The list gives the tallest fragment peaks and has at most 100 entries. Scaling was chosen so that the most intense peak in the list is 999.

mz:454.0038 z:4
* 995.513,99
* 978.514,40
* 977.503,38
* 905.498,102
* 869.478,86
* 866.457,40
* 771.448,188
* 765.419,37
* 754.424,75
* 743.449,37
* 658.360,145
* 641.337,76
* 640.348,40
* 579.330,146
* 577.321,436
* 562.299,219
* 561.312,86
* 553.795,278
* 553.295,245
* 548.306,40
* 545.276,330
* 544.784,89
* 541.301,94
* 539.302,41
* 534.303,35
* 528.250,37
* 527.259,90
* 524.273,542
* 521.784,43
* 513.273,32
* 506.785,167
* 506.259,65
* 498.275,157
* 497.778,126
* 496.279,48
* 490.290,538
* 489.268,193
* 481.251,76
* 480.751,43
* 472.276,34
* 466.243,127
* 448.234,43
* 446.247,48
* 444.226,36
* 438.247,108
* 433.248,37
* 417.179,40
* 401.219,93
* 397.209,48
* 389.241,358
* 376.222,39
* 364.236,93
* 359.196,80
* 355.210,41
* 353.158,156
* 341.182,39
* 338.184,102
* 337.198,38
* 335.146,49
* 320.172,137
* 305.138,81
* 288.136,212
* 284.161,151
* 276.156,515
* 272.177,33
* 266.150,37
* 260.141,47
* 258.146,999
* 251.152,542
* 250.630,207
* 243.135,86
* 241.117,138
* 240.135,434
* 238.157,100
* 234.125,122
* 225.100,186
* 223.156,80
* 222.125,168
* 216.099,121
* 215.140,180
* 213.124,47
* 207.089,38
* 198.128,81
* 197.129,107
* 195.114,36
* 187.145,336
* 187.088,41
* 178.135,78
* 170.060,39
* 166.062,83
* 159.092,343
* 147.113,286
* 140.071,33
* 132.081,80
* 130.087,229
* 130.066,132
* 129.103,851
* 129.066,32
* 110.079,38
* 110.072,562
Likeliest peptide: KETWILHSQISTIEK
Confidence: confident
Alternative assignments: -
Modifications: none
Formula: C82H133N21O25
Calculated monoisotopic mass: 1811.9781 Da
Share of listed intensity explained: 75%
Cleavages seen: 13 of 14
Protein: Phosphatidylinositol-3-phosphate phosphatase MTMR7 (MTMR7, Q9Y216)
Location: 46-60
Organism: Homo sapiens
Residues whose order the peaks leave open: K1-E2
Matched peaks: [(147.11, "y1"), (276.16, "y2"), (389.24, "y3"), (490.29, "y4"), (577.32, "y5"), (905.50, "y8"), (521.78, "y9++"), (258.15, "b2"), (359.20, "b3"), (545.28, "b4"), (658.36, "b5"), (771.45, "b6"), (498.28, "b8++"), (562.30, "b9++"), (129.10, "y1-H2O"), (130.09, "y1-NH3"), (130.07, "y2-NH3++"), (472.28, "y4-H2O"), (337.20, "y6-NH3++"), (401.22, "y7-NH3++"), (513.27, "y9-NH3++"), (240.14, "b2-H2O"), (241.12, "b2-NH3"), (341.18, "b3-H2O"), (527.26, "b4-H2O"), (528.25, "b4-NH3"), (640.35, "b5-H2O"), (641.34, "b5-NH3"), (754.42, "b6-NH3"), (446.25, "b7-NH3++"), (978.51, "b8-NH3"), (489.27, "b8-H2O++"), (553.30, "b9-H2O++"), (553.80, "b9-NH3++"), (743.45, "a6"), (187.15, "TI-CO internal"), (197.13, "TI-H2O internal"), (207.09, "HS-H2O internal"), (215.14, "TI internal"), (216.10, "SQ internal"), (223.16, "LH-CO internal"), (225.10, "HS internal"), (243.14, "IE internal"), (251.15, "LH internal"), (260.14, "TW-CO internal"), (288.14, "TW internal"), (320.17, "LHS-H2O internal"), (335.15, "HSQ-H2O internal"), (338.18, "LHS internal"), (353.16, "HSQ internal"), (364.24, "ILH internal"), (417.18, "ETW internal"), (466.24, "LHSQ internal"), (110.07, "Imm-H"), (159.09, "Imm-W")]

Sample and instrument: Sample from Homo sapiens. Digest: trypsin. Fragmentation was done with HCD.